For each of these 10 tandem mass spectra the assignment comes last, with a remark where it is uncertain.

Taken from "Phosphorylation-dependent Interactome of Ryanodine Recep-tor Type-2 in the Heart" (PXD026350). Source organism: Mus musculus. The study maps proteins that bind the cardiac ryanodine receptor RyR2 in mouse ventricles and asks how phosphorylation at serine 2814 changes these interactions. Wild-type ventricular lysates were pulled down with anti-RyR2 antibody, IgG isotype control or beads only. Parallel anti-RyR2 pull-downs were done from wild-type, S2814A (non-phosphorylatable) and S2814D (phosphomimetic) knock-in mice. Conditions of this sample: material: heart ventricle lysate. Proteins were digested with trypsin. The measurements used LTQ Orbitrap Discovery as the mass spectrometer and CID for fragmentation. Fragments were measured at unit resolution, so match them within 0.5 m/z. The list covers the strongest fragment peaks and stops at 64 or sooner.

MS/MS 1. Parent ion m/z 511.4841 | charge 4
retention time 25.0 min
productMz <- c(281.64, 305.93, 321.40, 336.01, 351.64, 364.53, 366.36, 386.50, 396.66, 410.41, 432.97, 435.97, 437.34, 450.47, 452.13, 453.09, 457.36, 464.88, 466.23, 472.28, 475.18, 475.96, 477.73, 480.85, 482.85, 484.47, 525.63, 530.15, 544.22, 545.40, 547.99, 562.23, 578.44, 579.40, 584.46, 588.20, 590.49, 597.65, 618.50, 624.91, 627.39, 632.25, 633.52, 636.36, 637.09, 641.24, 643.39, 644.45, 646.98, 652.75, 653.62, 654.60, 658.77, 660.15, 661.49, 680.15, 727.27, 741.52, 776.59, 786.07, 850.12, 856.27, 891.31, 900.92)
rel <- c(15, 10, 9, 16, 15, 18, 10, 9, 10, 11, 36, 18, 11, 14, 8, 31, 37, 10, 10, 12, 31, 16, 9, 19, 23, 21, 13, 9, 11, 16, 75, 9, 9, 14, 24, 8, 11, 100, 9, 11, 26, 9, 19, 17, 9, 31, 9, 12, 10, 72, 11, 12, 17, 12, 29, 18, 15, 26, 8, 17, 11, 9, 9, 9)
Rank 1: HSSYSC[Carbamidomethyl]QVTHEGH[Carbamidomethyl]TVEK (70%)
Peak annotations: y6 at 727.27, y7 +E at 856.27, y9^2+ +TH at 547.99, y10^2+ +V at 597.65, y11^2+ +Q at 661.49, y12^2+ +C[Carbamidomethyl] at 741.52, b5 at 562.23, b5^2+ at 281.64, b9^2+ at 525.63, b11^2+ +HE at 658.77, b5-H2O at 544.22, b4 or b8^2+ at 475.18

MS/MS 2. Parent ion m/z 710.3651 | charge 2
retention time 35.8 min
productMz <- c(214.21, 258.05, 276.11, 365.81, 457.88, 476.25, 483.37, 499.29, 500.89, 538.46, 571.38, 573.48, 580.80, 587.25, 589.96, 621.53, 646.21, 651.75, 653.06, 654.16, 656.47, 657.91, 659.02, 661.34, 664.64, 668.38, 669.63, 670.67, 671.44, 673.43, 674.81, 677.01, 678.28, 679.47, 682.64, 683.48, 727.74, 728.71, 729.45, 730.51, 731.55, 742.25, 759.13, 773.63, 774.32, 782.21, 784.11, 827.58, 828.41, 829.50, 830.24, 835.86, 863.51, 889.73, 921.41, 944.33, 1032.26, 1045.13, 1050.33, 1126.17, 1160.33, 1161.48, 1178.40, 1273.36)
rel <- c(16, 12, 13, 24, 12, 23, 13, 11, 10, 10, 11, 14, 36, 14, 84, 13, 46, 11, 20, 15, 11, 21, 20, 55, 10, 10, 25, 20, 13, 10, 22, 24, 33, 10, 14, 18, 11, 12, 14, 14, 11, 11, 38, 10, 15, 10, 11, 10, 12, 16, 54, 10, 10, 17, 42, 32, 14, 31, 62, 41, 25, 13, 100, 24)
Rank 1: [Carbamidomethyl]-ALQEM[Oxidation]LANTVEK (65%)
Peak annotations: y2 +EK at 276.11, y4 +TV at 476.25, y6 +AN at 661.34, y7 +L at 774.32, y8 +M[Oxidation] at 921.41, y9 +E at 1050.33, y10 +Q at 1178.40, b4 at 499.29, b5 +M[Oxidation] at 646.21, b6 +L at 759.13, b7 +A at 830.24, b8 +N at 944.33, b9 +T at 1045.13, b11 +VE at 1273.36, y2-H2O at 258.05, y9-H2O at 1032.26, y10-H2O at 1160.33, b6-NH3 at 742.25, y5 or y10^2+ at 589.96, y10-H2O isotope at 1161.48

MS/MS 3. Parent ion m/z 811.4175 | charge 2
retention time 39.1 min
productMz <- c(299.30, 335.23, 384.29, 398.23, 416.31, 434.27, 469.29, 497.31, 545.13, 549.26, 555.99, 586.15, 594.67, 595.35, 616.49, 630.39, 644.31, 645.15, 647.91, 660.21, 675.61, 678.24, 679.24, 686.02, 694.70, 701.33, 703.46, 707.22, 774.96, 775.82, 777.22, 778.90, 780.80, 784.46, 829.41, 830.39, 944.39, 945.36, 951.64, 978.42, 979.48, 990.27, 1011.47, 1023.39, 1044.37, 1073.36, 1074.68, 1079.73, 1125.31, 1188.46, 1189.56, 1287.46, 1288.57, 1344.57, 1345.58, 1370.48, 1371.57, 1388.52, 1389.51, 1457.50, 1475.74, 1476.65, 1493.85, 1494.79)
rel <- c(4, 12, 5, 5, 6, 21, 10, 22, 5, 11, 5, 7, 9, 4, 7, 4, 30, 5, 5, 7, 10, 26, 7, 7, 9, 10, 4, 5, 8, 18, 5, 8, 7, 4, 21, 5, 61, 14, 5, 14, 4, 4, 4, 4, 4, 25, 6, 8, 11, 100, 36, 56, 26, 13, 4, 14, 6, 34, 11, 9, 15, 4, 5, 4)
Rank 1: [Carbamidomethyl]-RIGIFGQDEDVTSK (70%)
Peak annotations: y3 +TSK at 335.23, y4 +V at 434.27, y5 +D at 549.26, y6 +E at 678.24, y9 +GQD at 978.42, y10 +F at 1125.31, b3 +[Carbamidomethyl]-RIG at 384.29, b4 +I at 497.31, b5 +F at 644.31, b6 +G at 701.33, b7 +Q at 829.41, b8 +D at 944.39, b9 +E at 1073.36, b10 +D at 1188.46, b10^2+ at 594.67, b11 +V at 1287.46, b12 +T at 1388.52, b12^2+ at 694.70, b13 +S at 1475.74, y4-H2O at 416.31, y6-H2O at 660.21, b12-H2O at 1370.48, b13-H2O at 1457.50, a2 at 299.30, a4 at 469.29, a5 at 616.49, b5 isotope at 645.15, y6 isotope at 679.24, b7 isotope at 830.39, b8 isotope at 945.36, y9 isotope at 979.48, b10 isotope at 1189.56, b11 isotope at 1288.57, b12 isotope at 1389.51, b13 isotope at 1476.65

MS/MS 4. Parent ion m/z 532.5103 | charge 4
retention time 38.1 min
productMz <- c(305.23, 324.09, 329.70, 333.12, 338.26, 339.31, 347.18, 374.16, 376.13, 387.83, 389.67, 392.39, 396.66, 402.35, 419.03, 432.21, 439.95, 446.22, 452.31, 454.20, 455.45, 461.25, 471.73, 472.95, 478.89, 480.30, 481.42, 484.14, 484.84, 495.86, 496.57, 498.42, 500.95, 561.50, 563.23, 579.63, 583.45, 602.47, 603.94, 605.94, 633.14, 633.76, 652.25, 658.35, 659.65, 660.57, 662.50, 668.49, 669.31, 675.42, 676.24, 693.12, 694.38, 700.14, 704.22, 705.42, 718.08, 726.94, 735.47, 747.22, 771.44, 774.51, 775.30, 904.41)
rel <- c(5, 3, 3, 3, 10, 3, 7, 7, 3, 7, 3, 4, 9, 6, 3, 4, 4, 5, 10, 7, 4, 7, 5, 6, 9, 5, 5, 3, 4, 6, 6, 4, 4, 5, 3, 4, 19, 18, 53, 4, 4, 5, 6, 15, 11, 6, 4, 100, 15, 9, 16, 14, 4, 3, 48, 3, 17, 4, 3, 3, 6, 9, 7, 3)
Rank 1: QH[Carbamidomethyl]PC[Carbamidomethyl]LVEFC[Carbamidomethyl]KLPEQER (50%); else [Carbamidomethyl]-QHPC[Carbamidomethyl]LVEFC[Carbamidomethyl]KLPEQER (20%)
Localization is not certain.
Peak annotations for the leading candidate: y3 +QER at 432.21, y5 +PE at 658.35, y6 +L at 771.44, y9^2+ +FC[Carbamidomethyl]K at 603.94, y10^2+ +E at 668.49, y11^2+ +V at 718.08, y14^3+ +PC[Carbamidomethyl]L at 602.47, b5 at 693.12, b6^2+ +V at 396.66, b5-H2O at 675.42, b5-NH3 at 676.24, y12^2+ or b6-H2O at 774.51

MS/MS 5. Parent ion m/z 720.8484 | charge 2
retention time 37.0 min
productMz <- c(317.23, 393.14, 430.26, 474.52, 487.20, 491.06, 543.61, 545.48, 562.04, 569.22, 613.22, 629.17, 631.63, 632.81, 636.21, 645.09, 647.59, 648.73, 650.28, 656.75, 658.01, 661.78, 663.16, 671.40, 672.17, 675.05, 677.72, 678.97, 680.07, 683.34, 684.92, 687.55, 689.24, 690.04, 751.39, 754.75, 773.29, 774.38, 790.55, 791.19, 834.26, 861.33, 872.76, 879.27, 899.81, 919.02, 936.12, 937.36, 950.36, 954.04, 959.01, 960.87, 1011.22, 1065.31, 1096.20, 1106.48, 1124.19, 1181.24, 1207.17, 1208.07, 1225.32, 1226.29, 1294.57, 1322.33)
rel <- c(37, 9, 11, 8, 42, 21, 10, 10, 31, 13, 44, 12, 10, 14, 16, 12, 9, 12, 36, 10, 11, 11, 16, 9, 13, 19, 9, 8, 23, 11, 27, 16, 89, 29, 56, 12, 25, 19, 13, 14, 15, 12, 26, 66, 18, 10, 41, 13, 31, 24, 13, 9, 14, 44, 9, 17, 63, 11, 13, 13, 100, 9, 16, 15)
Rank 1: [Carbamidomethyl]-ASC[Carbamidomethyl]DAQTYGIGLK (70%)
Peak annotations: y3 +GLK at 317.23, y4 +I at 430.26, y5 +G at 487.20, y6 +Y at 650.28, y7 +T at 751.39, y8 +Q at 879.27, y9 +A at 950.36, y10 +D at 1065.31, y11 +C[Carbamidomethyl] at 1225.32, y11^2+ at 613.22, y12^2+ +S at 656.75, b4 at 491.06, b5 +A at 562.04, b7 +QT at 791.19, b8 +Y at 954.04, b9 +G at 1011.22, b10 +I at 1124.19, b11 +G at 1181.24, y8-H2O at 861.33, b6-H2O at 672.17, b8-H2O at 936.12, b12 or y12-H2O at 1294.57, y11 isotope at 1226.29

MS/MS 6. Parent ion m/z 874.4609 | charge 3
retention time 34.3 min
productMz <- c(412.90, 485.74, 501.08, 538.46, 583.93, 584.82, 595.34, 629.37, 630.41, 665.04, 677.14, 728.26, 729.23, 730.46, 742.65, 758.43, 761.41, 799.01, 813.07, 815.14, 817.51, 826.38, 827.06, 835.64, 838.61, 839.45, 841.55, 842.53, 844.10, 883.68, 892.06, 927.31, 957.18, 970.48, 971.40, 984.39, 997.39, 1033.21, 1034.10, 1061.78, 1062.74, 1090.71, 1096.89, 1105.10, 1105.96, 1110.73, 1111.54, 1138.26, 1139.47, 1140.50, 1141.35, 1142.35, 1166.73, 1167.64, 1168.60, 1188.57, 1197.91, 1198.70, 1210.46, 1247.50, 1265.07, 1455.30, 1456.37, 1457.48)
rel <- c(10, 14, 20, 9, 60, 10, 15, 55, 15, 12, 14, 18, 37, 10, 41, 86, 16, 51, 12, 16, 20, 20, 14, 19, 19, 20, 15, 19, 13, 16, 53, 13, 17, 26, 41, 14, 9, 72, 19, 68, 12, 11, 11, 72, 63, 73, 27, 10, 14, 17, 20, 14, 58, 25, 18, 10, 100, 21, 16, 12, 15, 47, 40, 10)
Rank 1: [Carbamidomethyl]-AVNASGPGKPSDTSEPVLVEARPGTK (75%)
Peak annotations: y6 at 629.37, y7 +E at 758.43, y9 +LV at 970.48, y11 +PV at 1166.73, y11^2+ at 583.93, y14^2+ +TSE at 742.65, y17^2+ +PSD at 892.06, y19^2+ +GK at 984.39, y20^2+ +P at 1033.21, y21^2+ +G at 1061.78, y22^2+ +S at 1105.10, y23^2+ +A at 1140.50, y24^2+ +N at 1197.91, y24^3+ at 799.01, y25^2+ +V at 1247.50, b9 at 839.45, b15^2+ at 728.26, b17^2+ +PV at 826.38, b22^2+ at 1110.73, b17-H2O^2+ at 817.51, y6 isotope at 630.41, y11 isotope at 1167.64

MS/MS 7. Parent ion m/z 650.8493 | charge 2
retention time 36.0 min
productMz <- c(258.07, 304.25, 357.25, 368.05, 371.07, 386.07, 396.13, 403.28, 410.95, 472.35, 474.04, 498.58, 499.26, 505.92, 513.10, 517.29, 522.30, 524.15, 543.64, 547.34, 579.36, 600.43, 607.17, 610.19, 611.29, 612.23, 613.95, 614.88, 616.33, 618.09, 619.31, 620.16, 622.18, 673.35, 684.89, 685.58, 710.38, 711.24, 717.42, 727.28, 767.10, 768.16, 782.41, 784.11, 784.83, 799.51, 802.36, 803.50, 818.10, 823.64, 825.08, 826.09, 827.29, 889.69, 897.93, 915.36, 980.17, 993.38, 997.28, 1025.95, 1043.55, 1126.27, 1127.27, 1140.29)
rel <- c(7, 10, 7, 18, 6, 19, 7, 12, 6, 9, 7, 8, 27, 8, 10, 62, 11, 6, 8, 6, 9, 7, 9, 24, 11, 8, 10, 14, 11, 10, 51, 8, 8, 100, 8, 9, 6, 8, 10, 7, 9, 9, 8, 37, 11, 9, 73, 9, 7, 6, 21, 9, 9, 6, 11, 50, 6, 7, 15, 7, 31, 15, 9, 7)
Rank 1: [Carbamidomethyl]-LSQLEGVNVER (70%)
Peak annotations: y2 +ER at 304.25, y3 +V at 403.28, y4 +N at 517.29, y5 +V at 616.33, y6 +G at 673.35, y7 +E at 802.36, y8 +L at 915.36, y9 +Q at 1043.55, y9^2+ at 522.30, b2 +[Carbamidomethyl]-LS at 258.07, b3 +Q at 386.07, b4 +L at 499.26, b7 +EGV at 784.11, b3-H2O at 368.05, b5-H2O at 610.19, a5 at 600.43, y7 isotope at 803.50

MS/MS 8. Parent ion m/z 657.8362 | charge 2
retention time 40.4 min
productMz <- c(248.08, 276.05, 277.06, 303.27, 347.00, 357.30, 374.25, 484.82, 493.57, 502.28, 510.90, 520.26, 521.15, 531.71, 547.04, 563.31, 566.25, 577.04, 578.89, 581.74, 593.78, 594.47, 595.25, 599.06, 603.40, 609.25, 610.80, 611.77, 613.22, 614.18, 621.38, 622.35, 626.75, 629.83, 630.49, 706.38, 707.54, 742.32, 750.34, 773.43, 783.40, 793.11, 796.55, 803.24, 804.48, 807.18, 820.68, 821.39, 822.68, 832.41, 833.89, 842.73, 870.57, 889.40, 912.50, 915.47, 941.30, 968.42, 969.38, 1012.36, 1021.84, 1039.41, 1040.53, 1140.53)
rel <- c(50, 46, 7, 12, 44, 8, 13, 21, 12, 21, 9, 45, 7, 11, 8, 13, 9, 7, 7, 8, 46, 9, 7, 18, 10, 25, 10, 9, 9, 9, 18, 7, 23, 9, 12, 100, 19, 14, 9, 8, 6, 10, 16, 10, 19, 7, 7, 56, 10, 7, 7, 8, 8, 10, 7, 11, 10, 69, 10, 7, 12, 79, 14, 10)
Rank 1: [Carbamidomethyl]-AFAFDGFKAQR (65%)
Peak annotations: y2 +QR at 303.27, y3 +A at 374.25, y4 +K at 502.28, y6 +GF at 706.38, y7 +D at 821.39, y8 +F at 968.42, y8^2+ at 484.82, y9 +A at 1039.41, y9^2+ at 520.26, y10^2+ +F at 593.78, b2 +[Carbamidomethyl]-AF at 276.05, b3 +A at 347.00, b5 +FD at 609.25, b8 +GFK at 941.30, b9 +A at 1012.36, b10 +Q at 1140.53, a2 at 248.08, y6 isotope at 707.54, y8 isotope at 969.38, y9 isotope at 1040.53

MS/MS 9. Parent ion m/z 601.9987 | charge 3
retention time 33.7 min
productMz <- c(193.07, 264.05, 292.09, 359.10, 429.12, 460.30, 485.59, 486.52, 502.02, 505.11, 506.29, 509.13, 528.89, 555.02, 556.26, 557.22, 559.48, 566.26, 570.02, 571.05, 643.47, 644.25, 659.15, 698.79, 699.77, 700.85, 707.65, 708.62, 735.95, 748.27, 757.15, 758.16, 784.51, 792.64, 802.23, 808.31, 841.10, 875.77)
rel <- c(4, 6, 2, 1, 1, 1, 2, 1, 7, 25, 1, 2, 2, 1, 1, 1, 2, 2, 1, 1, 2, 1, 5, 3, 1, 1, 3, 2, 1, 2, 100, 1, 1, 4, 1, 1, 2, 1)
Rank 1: [Carbamidomethyl]-YAPVAKDLASRDVVSR (40%)
Peak annotations: y9^2+ at 502.02, y12^2+ +AKD at 659.15, y14^2+ +PV at 757.15, y14^3+ at 505.11, y15^2+ +A at 792.64, b2 +[Carbamidomethyl]-YA at 292.09, a1 at 193.07, a2 at 264.05

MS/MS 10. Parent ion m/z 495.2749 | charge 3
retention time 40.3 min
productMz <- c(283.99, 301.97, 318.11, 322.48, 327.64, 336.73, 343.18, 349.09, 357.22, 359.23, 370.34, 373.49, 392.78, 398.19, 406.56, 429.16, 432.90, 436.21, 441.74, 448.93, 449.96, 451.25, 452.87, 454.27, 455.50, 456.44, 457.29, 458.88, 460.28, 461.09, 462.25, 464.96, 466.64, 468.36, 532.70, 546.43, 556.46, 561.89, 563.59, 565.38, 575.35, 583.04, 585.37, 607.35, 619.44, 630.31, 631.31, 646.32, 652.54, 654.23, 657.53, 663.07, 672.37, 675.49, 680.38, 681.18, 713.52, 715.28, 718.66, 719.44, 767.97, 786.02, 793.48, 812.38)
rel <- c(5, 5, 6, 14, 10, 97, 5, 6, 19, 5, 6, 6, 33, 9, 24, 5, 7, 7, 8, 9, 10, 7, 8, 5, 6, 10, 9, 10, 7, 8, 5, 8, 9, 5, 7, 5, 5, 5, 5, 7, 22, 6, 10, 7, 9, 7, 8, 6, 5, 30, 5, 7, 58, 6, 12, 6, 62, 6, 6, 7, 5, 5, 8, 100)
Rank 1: [Carbamidomethyl]-IAREEGVPTLWR (80%)
Peak annotations: y4 at 575.35, y5 +P at 672.37, y5^2+ at 336.73, b3 +[Carbamidomethyl]-IAR at 398.19, b6^2+ +EEG at 357.22, b7 +V at 812.38, y2-H2O at 343.18